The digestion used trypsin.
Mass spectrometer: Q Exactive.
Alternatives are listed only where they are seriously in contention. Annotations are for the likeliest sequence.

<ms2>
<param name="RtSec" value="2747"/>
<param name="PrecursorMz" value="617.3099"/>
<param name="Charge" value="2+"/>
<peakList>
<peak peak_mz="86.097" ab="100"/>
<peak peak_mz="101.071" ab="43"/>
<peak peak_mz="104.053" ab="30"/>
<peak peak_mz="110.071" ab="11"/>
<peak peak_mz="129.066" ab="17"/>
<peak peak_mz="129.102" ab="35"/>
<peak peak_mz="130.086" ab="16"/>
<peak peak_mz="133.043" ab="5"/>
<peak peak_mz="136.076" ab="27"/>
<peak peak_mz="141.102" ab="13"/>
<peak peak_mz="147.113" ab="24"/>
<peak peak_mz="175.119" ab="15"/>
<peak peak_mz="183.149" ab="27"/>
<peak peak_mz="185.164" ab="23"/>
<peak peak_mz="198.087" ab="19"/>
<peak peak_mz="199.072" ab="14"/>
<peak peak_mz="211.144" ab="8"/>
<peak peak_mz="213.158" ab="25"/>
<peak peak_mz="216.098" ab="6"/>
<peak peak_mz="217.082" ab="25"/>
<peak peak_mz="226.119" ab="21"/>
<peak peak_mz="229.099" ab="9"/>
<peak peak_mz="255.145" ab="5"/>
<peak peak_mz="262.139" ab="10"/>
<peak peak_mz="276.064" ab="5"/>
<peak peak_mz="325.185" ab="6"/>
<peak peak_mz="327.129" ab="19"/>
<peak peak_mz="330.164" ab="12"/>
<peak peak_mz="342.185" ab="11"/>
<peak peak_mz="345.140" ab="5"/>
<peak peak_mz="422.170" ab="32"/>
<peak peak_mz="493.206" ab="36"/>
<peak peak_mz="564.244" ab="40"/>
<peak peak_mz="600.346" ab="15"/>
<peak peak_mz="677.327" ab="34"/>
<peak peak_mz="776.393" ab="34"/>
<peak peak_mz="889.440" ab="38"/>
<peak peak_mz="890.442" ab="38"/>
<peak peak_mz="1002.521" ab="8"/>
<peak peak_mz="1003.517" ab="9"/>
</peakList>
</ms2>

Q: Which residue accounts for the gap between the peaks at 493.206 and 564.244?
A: A gap of 71.038 fits alanine (A), residue mass 71.037.

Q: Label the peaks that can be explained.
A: 86.097: imm. L/I, 101.071: a2+, 129.066: b2+, 129.102: y1-H2O+, 130.086: y1-NH3+, 133.043: imm. C(cam), 147.113: y1+, 185.164: int. IV-CO, 198.087: b3-H2O+, 199.072: int. SE-H2O, 213.158: int. IV, 216.098: b3+, 217.082: int. SE, 262.139: y2+, 276.064: int. C[+57.0215]D, 327.129: b4-H2O+, 330.164: y6-H2O++, 345.140: b4+, 422.170: y3+, 493.206: y4+, 564.244: y5+, 677.327: y6+, 776.393: y7+

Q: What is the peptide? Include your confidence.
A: GASEIVLAAC[+57.0215]DK (very high)
Likely co-fragmented peptide: MPISSDLTNPR (2+, m/z 615.81): 175.119: y1+, 229.099: b2+, 342.185: b3+, 600.346: y5+, 889.440: y8+, 1002.521: y9+